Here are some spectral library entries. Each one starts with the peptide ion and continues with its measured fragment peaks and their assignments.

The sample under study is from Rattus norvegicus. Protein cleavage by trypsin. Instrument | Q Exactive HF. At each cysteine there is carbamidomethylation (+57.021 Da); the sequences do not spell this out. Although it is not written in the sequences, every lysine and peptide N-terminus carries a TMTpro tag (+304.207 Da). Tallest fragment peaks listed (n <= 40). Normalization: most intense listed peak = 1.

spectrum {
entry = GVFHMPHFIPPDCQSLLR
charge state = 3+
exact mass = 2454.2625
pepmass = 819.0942
n,mass/charge,int,assignment
1,110.0712,0.29,immonium H
2,120.0808,0.07,immonium F
3,166.0611,0.03,
4,175.1189,0.06,y_1
5,207.1240,0.12,int PH-CO
6,230.1702,0.04,
7,235.1189,0.22,int PH
8,285.1347,0.03,int FH
9,305.2146,0.04,tag ion
10,323.2251,0.12,
11,354.1926,0.03,
12,382.1877,0.09,int PHF
13,426.2139,0.03,
14,440.2826,0.03,
15,451.3199,0.06,
16,461.3045,0.07,b_2
17,495.2720,0.03,int PHFI
18,608.3731,0.24,b_3
19,717.4369,0.12,a_4
20,745.4319,0.46,b_4
21,776.4084,0.18,y_6
22,848.4777,0.09,a_5
23,876.4720,0.37,b_5
24,891.4326,0.05,y_7
25,911.4298,0.03,
26,988.4885,0.12,y_8
27,1025.5087,0.03,
28,1068.5167,0.11,y_9-NH3
29,1082.5887,0.11,a_7
30,1085.5411,1.00,y_9
31,1110.5837,0.24,b_7
32,1198.6251,0.19,y_10
33,1219.7295,0.03,
34,1229.6577,0.20,a_8
35,1257.6525,0.11,b_8
36,1342.7411,0.03,a_9
37,1345.6942,0.16,y_11
38,1370.7358,0.05,b_9
39,1482.7520,0.06,y_12
40,1579.8060,0.15,y_13
}
Estimated probability: 0.99

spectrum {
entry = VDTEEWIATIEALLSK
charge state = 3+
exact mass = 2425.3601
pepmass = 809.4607
n,mass/charge,int,assignment
1,159.0916,0.42,immonium W
2,187.0866,0.03,
3,187.1440,0.04,int TI-CO
4,215.1390,0.04,int TI
5,230.1702,0.03,
6,233.1803,0.02,
7,243.1339,0.03,int IE
8,268.1656,0.10,
9,305.2144,0.03,tag ion
10,314.1711,0.03,int IEA
11,344.1817,0.04,int TIE
12,348.2567,0.14,
13,366.2671,0.03,
14,388.2879,0.02,
15,415.2188,0.04,int ATIE
16,451.3200,0.37,y_1
17,519.3094,0.03,b_2
18,538.3521,0.61,y_2
19,620.3574,0.03,b_3
20,651.4363,0.33,y_3
21,749.4000,0.14,b_4
22,764.5202,0.15,y_4
23,835.5573,0.10,y_5
24,878.4423,0.89,b_5
25,947.4637,0.03,
26,964.5999,0.11,y_6
27,1036.5275,0.10,a_6
28,1046.5107,0.04,b_6-H2O
29,1048.5487,0.05,
30,1064.5222,1.00,b_6
31,1077.6833,0.02,y_7
32,1149.6115,0.02,a_7
33,1159.5928,0.02,b_7-H2O
34,1177.6064,0.62,b_7
35,1248.6440,0.34,b_8
36,1331.6808,0.36,b_9-H2O
37,1349.6908,0.16,b_9
38,1416.7697,0.05,
39,1444.7650,0.18,b_10-H2O
40,1573.8059,0.05,b_11-H2O
}
Estimated probability: 0.99

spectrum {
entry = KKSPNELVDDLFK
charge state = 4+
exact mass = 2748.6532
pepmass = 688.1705
n,mass/charge,int,assignment
1,110.0713,0.19,
2,120.0808,0.17,immonium F
3,226.1187,0.13,
4,230.1704,0.11,
5,236.1030,0.12,
6,254.1114,0.11,
7,305.2146,0.15,tag ion
8,350.1461,0.13,
9,368.1566,0.17,
10,418.2987,0.23,
11,451.3202,0.50,y_1
12,517.3672,0.20,
13,522.3572,0.12,
14,598.3889,0.48,y_2
15,642.3535,0.11,
16,711.4734,0.15,y_3
17,718.4419,0.30,
18,732.4945,0.46,
19,789.4794,0.38,
20,826.5020,0.16,y_4
21,858.5024,0.11,
22,876.5118,0.53,
23,941.0386,0.16,
24,941.5306,0.30,y_5
25,1217.2092,0.11,
26,1375.6549,0.15,
27,1432.8042,0.17,
28,1436.8590,0.27,
29,1550.9440,0.19,
30,1568.9950,0.13,a_6
31,1596.9897,0.62,b_6
32,1682.0787,0.13,a_7
33,1710.0739,0.49,b_7
34,1809.1447,0.17,b_8
35,1879.0618,0.23,
36,1924.1705,0.22,b_9
37,2039.1965,1.00,b_10
38,2062.2808,0.18,
39,2429.3982,0.19,
40,2589.5308,0.48,
}
Estimated probability: 0.99

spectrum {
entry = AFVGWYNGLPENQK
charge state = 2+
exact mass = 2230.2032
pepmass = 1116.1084
n,mass/charge,int,assignment
1,138.0549,0.03,
2,230.1701,0.08,
3,233.1802,0.05,
4,305.2144,0.11,tag ion
5,348.2566,0.07,a_1
6,376.2514,0.26,b_1
7,388.2887,0.05,
8,451.3197,0.18,y_1
9,495.3249,0.06,a_2
10,523.3197,0.31,b_2
11,579.3782,0.08,y_2
12,594.3935,0.07,a_3
13,622.3882,0.29,b_3
14,679.4097,0.24,b_4
15,693.4213,0.16,y_3
16,759.3813,0.05,
17,763.3926,0.04,
18,837.4938,0.16,a_5
19,865.4887,0.21,b_5
20,902.4907,0.05,y_5-NH3
21,919.5162,1.00,y_5
22,1000.5585,0.04,a_6
23,1028.5527,0.14,b_6
24,1032.6010,0.06,y_6
25,1089.6227,0.12,y_7
26,1142.5955,0.14,b_7
27,1199.6167,0.28,b_8
28,1203.6648,0.10,y_8
29,1284.7065,0.13,a_9
30,1295.6761,0.03,b_9-NH3
31,1312.7010,0.30,b_9
32,1366.7301,0.09,y_9
33,1592.8053,0.03,y_11-NH3
34,1609.8287,0.08,y_11
35,1805.9785,0.03,
36,2057.0627,0.04,
37,2071.0767,0.07,
38,2074.0835,0.11,
39,2214.1887,0.09,
40,2231.2158,0.36,p
}
Estimated probability: 0.99